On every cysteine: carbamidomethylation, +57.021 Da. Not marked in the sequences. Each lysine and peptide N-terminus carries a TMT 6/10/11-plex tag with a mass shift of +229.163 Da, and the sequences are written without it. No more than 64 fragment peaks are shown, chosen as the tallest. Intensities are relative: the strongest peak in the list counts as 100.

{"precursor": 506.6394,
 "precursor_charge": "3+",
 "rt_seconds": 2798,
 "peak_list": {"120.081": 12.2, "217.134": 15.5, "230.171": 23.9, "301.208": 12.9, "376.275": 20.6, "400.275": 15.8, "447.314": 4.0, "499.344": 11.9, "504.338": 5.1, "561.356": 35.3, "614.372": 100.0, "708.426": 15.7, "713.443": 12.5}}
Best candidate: AVVDVPFGGAK
ID confidence: 0.99
Modified residues: only the fixed ones | Elemental formula: C65[13C]8H118N14[15N]2O18 | Error: -3.6 ppm | Explained intensity: 95% | Observed mass: 1516.896 Da | Peptide ends: one end was not made by the enzyme | Order not shown by the fragments: none
Marked peaks:
* 376.275 = y1 +K
* 447.314 = y2 +A
* 504.338 = y3 +G
* 561.356 = y4 +G
* 708.426 = y5 +F
* 301.208 = b1 +A
* 400.275 = b2 +V
* 499.344 = b3 +V
* 614.372 = b4 +D
* 713.443 = b5 +V
* 120.081 = imm(F)
* 230.171 = cleaved tag

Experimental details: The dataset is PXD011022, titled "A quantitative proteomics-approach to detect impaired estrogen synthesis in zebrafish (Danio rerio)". organism=Danio rerio. Sample conditions: material: liver; time: 21 days exposure. Proteolysis: trypsin. Tandem mass spectra were obtained on Q Exactive.